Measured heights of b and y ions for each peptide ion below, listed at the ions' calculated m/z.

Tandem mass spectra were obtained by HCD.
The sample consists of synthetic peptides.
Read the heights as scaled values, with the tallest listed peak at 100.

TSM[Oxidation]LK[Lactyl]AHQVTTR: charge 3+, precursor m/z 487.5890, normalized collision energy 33
175.119, 71 "y1" / 189.087, 33 "b2" / 276.167, 10 "y2" / 336.122, 10 "b3" / 371.204, 52 "y6++" /
377.214, 44 "y3" / 406.722, 29 "y7++" / 476.283, 51 "y4" / 506.780, 89 "y8++" / 563.322, 93 "y9++" /
604.341, 86 "y5" / 636.840, 41 "y10++" / 680.356, 19 "y11++" / 741.400, 77 "y6" / 812.437, 100 "y7" /
1012.553, 30 "y8" / 1125.637, 8 "y9"

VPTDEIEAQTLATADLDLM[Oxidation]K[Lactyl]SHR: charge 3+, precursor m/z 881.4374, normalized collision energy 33
175.119, 79 "y1" / 197.128, 44 "b2" / 298.176, 32 "b3" / 312.178, 44 "y2" / 399.210, 31 "y3" /
413.203, 18 "b4" / 430.226, 17 "y6++" / 542.246, 45 "b5" / 599.326, 30 "y4" / 637.314, 27 "y10++" /
655.330, 43 "b6" / 687.838, 29 "y11++" / 723.356, 43 "y12++" / 746.361, 51 "y5" / 784.372, 73 "b7" /
830.422, 20 "y14++" / 855.409, 51 "b8" / 859.445, 71 "y6" / 929.970, 22 "y16++" / 974.472, 86 "y7" /
983.468, 58 "b9" / 994.491, 30 "y17++" / 1084.516, 43 "b10" / 1087.556, 67 "y8" / 1202.583, 100 "y9" /
1223.592, 23 "y21++" / 1273.620, 74 "y10" / 1374.668, 87 "y11" / 1445.705, 96 "y12"

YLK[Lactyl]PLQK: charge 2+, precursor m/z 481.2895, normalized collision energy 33
147.113, 43 "y1" / 275.171, 25 "y2" / 277.155, 12 "b2" / 343.216, 5 "y5++" / 388.255, 13 "y3" /
477.271, 20 "b3" / 485.308, 100 "y4" / 685.424, 93 "y5" / 798.508, 17 "y6"

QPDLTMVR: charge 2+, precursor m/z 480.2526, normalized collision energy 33
175.119, 100 "y1" / 226.119, 21 "b2" / 274.187, 7 "y2" / 405.228, 10 "y3" / 506.276, 28 "y4" /
619.360, 8 "y5" / 734.387, 19 "y6" / 785.386, 5 "b7"

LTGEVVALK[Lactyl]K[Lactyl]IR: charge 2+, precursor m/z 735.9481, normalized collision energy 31
175.119, 33 "y1" / 215.139, 84 "b2" / 272.160, 9 "b3" / 288.203, 14 "y2" / 401.203, 31 "b4" /
488.319, 22 "y3" / 500.271, 11 "b5" / 599.340, 4 "b6" / 670.377, 4 "b7" / 688.435, 30 "y4" /
783.461, 4 "b8" / 801.519, 30 "y5" / 872.556, 100 "y6" / 971.625, 93 "y7" / 1070.693, 48 "y8" /
1183.693, 1 "b10" / 1199.736, 4 "y9" / 1256.757, 29 "y10" / 1357.805, 5 "y11"

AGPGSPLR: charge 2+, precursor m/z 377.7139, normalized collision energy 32
129.066, 9 "b2" / 175.119, 10 "y1" / 226.119, 1 "b3" / 236.648, 1 "y4++" / 283.140, 1 "b4" /
288.203, 1 "y2" / 313.685, 100 "y6++" / 342.195, 11 "y7++" / 370.172, 1 "b5" / 385.256, 21 "y3" /
472.288, 15 "y4" / 529.309, 48 "y5" / 626.362, 14 "y6" / 683.383, 3 "y7"

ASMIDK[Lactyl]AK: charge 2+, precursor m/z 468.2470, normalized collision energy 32
147.113, 20 "y1" / 159.076, 33 "b2" / 218.150, 16 "y2" / 290.117, 11 "b3" / 323.692, 4 "y5++" /
395.194, 10 "b7++" / 418.266, 26 "y3" / 432.728, 2 "y7++" / 518.228, 2 "b5" / 533.293, 84 "y4" /
646.377, 100 "y5" / 718.344, 1 "b6" / 777.417, 52 "y6" / 864.450, 23 "y7"

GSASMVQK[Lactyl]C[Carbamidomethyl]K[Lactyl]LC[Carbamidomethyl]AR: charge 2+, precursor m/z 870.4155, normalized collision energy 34
145.061, 15 "b2" / 175.119, 100 "y1" / 216.098, 15 "b3" / 246.156, 40 "y2" / 303.130, 39 "b4" /
434.170, 20 "b5" / 533.239, 11 "b6" / 861.413, 15 "b8"

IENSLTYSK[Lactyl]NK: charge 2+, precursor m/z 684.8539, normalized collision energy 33
147.113, 19 "y1" / 243.134, 51 "b2" / 261.156, 22 "y2" / 356.187, 7 "y5++" / 357.177, 11 "b3" /
444.209, 10 "b4" / 461.272, 22 "y3" / 548.304, 46 "y4" / 557.293, 3 "b5" / 658.341, 6 "b6" /
711.367, 50 "y5" / 812.415, 100 "y6" / 925.499, 28 "y7" / 1012.531, 38 "y8" / 1108.552, 8 "b9" /
1126.574, 58 "y9" / 1255.616, 20 "y10"

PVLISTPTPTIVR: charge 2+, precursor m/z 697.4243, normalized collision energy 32
175.119, 43 "y1" / 197.128, 100 "b2" / 274.187, 5 "y2" / 310.213, 98 "b3" / 423.297, 10 "b4" /
488.319, 1 "y4" / 510.329, 5 "b5" / 585.372, 9 "y5" / 708.429, 1 "b7" / 783.472, 85 "y7" /
884.520, 25 "y8" / 971.552, 61 "y9" / 1084.636, 42 "y10" / 1197.720, 34 "y11" / 1296.789, 3 "y12"

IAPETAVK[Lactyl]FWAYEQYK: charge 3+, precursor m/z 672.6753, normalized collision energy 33
147.113, 25 "y1" / 185.128, 28 "b2" / 282.181, 5 "b3" / 310.176, 23 "y2" / 438.235, 22 "y3" /
515.284, 39 "b9++" / 567.277, 23 "y4" / 583.309, 13 "b6" / 682.377, 16 "b7" / 730.341, 83 "y5" /
801.378, 100 "y6" / 882.493, 10 "b8" / 987.457, 75 "y7" / 1029.562, 5 "b9" / 1134.526, 48 "y8" /
1334.642, 14 "y9"

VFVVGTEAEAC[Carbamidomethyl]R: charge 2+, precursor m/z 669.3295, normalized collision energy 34
175.119, 10 "y1" / 247.144, 96 "b2" / 335.150, 3 "y2" / 346.213, 31 "b3" / 406.187, 11 "y3" /
445.281, 2 "b4" / 496.727, 1 "y9++" / 535.229, 6 "y4" / 606.266, 21 "y5" / 735.309, 13 "y6" /
836.357, 19 "y7" / 893.378, 100 "y8" / 992.447, 72 "y9" / 1091.515, 37 "y10" / 1238.583, 2 "y11"